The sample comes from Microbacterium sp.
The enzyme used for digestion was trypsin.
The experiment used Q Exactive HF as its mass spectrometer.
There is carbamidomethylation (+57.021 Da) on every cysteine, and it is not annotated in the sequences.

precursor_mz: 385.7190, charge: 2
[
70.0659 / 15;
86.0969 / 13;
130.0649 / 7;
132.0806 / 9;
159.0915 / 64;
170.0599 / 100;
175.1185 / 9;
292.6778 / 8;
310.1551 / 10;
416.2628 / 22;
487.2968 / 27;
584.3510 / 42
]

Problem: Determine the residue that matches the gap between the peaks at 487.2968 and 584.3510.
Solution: The distance between the peaks is 97.0542, which fits the residue mass of proline (P), 97.0528.

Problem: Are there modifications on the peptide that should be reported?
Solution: Negative.

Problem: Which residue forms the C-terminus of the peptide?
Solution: The residue is arginine (R).

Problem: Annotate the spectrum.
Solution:
mz,ion
175.1185,y1 +R
416.2628,y4 +AGI
487.2968,y5 +A
584.3510,y6 +P
292.6778,y6++
70.0659,imm P
86.0969,imm L/I
159.0915,imm W

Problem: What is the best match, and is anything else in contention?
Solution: WPAAGIR
Confidence in the match: almost certain

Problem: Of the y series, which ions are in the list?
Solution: y1, y4, y5 and y6.